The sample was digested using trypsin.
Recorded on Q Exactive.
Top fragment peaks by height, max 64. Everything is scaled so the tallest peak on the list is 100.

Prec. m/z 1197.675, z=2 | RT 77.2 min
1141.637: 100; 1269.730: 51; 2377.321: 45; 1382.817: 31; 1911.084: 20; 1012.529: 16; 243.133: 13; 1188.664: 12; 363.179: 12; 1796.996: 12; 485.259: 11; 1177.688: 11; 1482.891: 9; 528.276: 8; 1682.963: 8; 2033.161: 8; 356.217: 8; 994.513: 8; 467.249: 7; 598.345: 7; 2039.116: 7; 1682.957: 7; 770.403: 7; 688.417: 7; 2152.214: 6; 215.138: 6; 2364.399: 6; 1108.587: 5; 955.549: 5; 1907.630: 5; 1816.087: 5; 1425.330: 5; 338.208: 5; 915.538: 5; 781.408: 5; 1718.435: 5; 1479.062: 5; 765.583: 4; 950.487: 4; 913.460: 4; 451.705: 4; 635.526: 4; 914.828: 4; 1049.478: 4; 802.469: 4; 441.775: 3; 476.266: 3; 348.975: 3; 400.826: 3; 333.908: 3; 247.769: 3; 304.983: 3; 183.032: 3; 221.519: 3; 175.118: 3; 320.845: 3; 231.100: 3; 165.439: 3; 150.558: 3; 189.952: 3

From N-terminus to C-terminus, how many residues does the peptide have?
Peptide length = 21 residues.

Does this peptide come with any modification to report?
No.

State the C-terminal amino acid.
The residue is arginine (R).

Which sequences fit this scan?
- ELLELNSNVIKPENIVLIGMR - 99%

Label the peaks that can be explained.
y1 = 175.12, y3 = 363.18, y4 = 476.27, y6 = 688.42, y8 = 915.54, y10 = 1141.64, y11 = 1269.73, y12 = 1382.82, y15 = 1682.96, y16 = 1797.00, y17^2 = 955.55, y18 = 2039.12, y19 = 2152.21, b2 = 243.13, b3 = 356.22, b4 = 485.26, b5 = 598.35, b8 = 913.46, b9 = 1012.53, b3-H2O = 338.21, b4-H2O = 467.25, b7-H2O = 781.41, b9-H2O = 994.51, b10-NH3 = 1108.59, a2 = 215.14, precursor-H2O^2 = 1188.66

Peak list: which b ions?
b2, b3, b4, b5, b8 and b9.

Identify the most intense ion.
The peak at m/z 1141.637 is assigned to y10, which represents the last 10 residues (PENIVLIGMR), charge 1+.

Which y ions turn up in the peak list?
y1, y3, y4, y6, y8, y10, y11, y12, y15, y16, y17, y18 and y19.